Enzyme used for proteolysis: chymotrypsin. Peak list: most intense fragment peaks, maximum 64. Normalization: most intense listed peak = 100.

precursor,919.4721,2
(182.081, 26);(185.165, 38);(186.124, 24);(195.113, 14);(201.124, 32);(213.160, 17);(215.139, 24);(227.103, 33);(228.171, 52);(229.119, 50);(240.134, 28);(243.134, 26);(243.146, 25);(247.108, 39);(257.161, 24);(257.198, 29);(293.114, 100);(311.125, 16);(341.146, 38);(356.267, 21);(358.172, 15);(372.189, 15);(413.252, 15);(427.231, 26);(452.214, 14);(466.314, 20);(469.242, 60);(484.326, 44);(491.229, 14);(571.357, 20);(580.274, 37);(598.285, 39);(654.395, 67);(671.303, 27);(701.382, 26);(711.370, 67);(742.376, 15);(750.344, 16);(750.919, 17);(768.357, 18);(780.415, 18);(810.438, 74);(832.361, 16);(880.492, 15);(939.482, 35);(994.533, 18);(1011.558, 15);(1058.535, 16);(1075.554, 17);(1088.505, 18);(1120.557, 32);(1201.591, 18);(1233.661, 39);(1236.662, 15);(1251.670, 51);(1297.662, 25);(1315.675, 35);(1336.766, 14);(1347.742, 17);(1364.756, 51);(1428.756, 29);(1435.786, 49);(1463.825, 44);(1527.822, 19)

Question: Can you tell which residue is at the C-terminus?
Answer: That is tyrosine (Y).

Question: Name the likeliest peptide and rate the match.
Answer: VKKQSM(+15.99)PENKELVEY (firm, 99%)

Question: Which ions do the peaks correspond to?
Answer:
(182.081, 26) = y1+;(185.165, 38) = n/a;(186.124, 24) = n/a;(195.113, 14) = n/a;(201.124, 32) = n/a;(213.160, 17) = n/a;(215.139, 24) = n/a;(227.103, 33) = n/a;(228.171, 52) = b2+;(229.119, 50) = n/a;(240.134, 28) = n/a;(243.134, 26) = n/a;(243.146, 25) = n/a;(247.108, 39) = n/a;(257.161, 24) = n/a;(257.198, 29) = n/a;(293.114, 100) = y2-H2O+;(311.125, 16) = y2+;(341.146, 38) = int. PEN;(356.267, 21) = b3+;(358.172, 15) = n/a;(372.189, 15) = int. ENK;(413.252, 15) = n/a;(427.231, 26) = n/a;(452.214, 14) = n/a;(466.314, 20) = b4-H2O+;(469.242, 60) = int. PENK;(484.326, 44) = b4+;(491.229, 14) = int. KQSM(+15.99);(571.357, 20) = b5+;(580.274, 37) = n/a;(598.285, 39) = int. PENKE;(654.395, 67) = b6-CH4SO+;(671.303, 27) = n/a;(701.382, 26) = n/a;(711.370, 67) = int. PENKEL;(742.376, 15) = n/a;(750.344, 16) = n/a;(750.919, 17) = n/a;(768.357, 18) = n/a;(780.415, 18) = y6+;(810.438, 74) = n/a;(832.361, 16) = n/a;(880.492, 15) = b8-CH4SO+;(939.482, 35) = n/a;(994.533, 18) = b9-CH4SO+;(1011.558, 15) = n/a;(1058.535, 16) = b9+;(1075.554, 17) = n/a;(1088.505, 18) = n/a;(1120.557, 32) = y9+;(1201.591, 18) = n/a;(1233.661, 39) = n/a;(1236.662, 15) = n/a;(1251.670, 51) = b11-CH4SO+;(1297.662, 25) = b11-H2O+;(1315.675, 35) = b11+;(1336.766, 14) = n/a;(1347.742, 17) = n/a;(1364.756, 51) = b12-CH4SO+;(1428.756, 29) = b12+;(1435.786, 49) = n/a;(1463.825, 44) = b13-CH4SO+;(1527.822, 19) = b13+

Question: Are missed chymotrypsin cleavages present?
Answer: Uncut after L12; total 1.

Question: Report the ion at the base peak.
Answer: The identity of the m/z 293.114 peak is y2-H2O+: the last 2 residues (EY), charge 1+ after loss of water.